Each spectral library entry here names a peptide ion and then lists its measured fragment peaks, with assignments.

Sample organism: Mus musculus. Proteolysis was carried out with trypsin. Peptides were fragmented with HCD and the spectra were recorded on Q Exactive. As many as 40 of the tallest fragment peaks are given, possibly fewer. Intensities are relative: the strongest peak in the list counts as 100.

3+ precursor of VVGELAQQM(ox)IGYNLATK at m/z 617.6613
129.102/35 [y1-18]  130.086/13 [y1-17]
136.076/28 [imm Y]  143.118/12
147.112/33 [y1]  171.149/100 [a2]
175.119/27  187.071/26 [internal GE]
199.144/31 [b2]  200.103/12 [internal AQ]
204.402/64  204.414/39
215.138/10 [internal EL-28]  243.133/20 [internal EL]
248.160/20 [y2]  256.165/11 [b3]
260.196/11  286.139/12 [internal VGE]
300.155/33 [internal GEL]  302.880/17
317.218/23  319.197/22 [y3]
335.134/12 [internal GYN]  343.160/10
359.119/17  371.192/12 [internal GELA]
428.250/12  432.281/15 [y4]
444.208/21  446.262/42
470.262/10  472.204/13
546.323/12 [y5]  665.322/12
709.386/18 [y6]  766.408/82 [y7]
825.445/11 [b8]  879.493/26 [y8]
992.468/12  1026.524/11 [y9]
Probability correct: 0.99

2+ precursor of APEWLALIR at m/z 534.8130
84.081/5  86.097/48 [imm L/I]
89.060/6  102.055/7 [imm E]
104.107/9  110.071/3
115.964/6  120.080/14
130.064/4  133.085/6
136.075/5  141.102/9 [a2]
159.091/6 [imm W]  162.091/4
169.096/13 [b2]  175.118/13 [y1]
177.102/3  185.128/9
199.107/7  204.265/100
227.101/16  277.117/14
298.138/4 [b3]  302.877/16
305.111/4  310.645/5
368.158/4  442.275/5
472.323/13 [y4]  585.405/21 [y5]
587.315/5  602.340/5
607.950/4  664.377/11
763.436/5  771.484/24 [y6]
777.180/4  856.488/6
889.025/3  900.527/16 [y7]
Probability correct: 0.99

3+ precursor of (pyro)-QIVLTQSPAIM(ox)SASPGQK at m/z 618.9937
129.102/32 [y1-18]  130.065/16
130.086/20 [y1-17]  136.075/52
141.102/13 [internal PA-28]  147.112/23 [y1]
169.097/21 [internal PA]  175.119/20
180.102/13  185.165/15
187.144/15 [internal LT-28]  197.128/20 [a2]
197.164/22  215.139/29 [internal LT]
216.098/15 [internal QS]  230.113/39 [internal TQ]
238.118/13 [internal SPA-18]  244.166/13
251.103/15  256.129/22 [internal SPA]
283.140/22 [internal PGQ]  296.196/30 [a3]
302.049/18  302.874/39
317.145/15 [internal TQS]  324.192/65 [b3]
409.280/14 [a4]  429.245/100 [y4]
437.276/18 [b4]  516.278/41 [y5]
538.324/18 [b5]  551.781/17 [y11^2]
587.315/25 [y6]  674.347/75 [y7]
757.382/33 [y15-18^2]  821.381/65 [y8]
934.469/16 [y9]  1005.503/13 [y10]
1102.553/24 [y11]  1125.587/15 [y12-64]
Probability correct: 0.99

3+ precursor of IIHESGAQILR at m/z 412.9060
86.097/100 [imm L/I]  101.071/14 [imm Q]
110.071/27 [imm H]  120.081/10
129.065/4 [internal GA]  129.102/12
130.086/6  136.076/7
147.112/9  158.092/6 [y1-17]
166.061/4  173.128/8
175.119/36 [y1]  185.164/4
199.180/20 [a2]  201.123/5
204.992/26  227.175/10 [b2]
242.150/4 [internal QI]  251.150/7 [internal IH]
256.170/5  267.109/8 [internal HE]
271.176/6 [y2-17]  288.203/25 [y2]
305.181/5  322.788/4
332.677/12  340.690/4
340.798/5  356.211/4
364.234/10 [b3]  401.287/28 [y3]
411.162/4 [internal HESG]  512.319/19 [y4-17]
529.345/13 [y4]  595.283/4
614.363/10  619.319/6 [b6-18]
637.329/7 [b6]  708.366/5 [b7]
Probability correct: 0.99

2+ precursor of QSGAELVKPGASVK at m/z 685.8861
101.071/9 [a1]  110.071/18
126.055/13  129.102/40 [y1-18]
130.086/21 [y1-17]  147.112/35 [y1]
171.076/9  188.103/12 [a2]
198.087/13 [b2-18]  199.071/9 [b2-17]
204.110/96  204.123/43
204.135/7  216.098/22 [b2]
226.119/7 [internal PGA]  258.108/7 [internal GAE]
273.119/10 [b3]  295.139/7
299.135/25  302.865/9
302.884/20  326.146/13 [b4-18]
327.130/22 [b4-17]  333.212/11 [y3]
351.201/8  412.218/11 [internal PGASV]
441.244/9  455.189/13 [b5-18]
456.172/44 [b5-17]  540.315/20 [y6-18]
558.324/100 [y6]  568.271/9 [b6-18]
569.256/18 [b6-17]  667.341/7 [b7-18]
676.881/26 [parent-18^2]  785.488/31 [y8]
898.571/19 [y9]  905.456/9
1027.616/17 [y10]  1155.671/17 [y12]
Probability correct: 0.99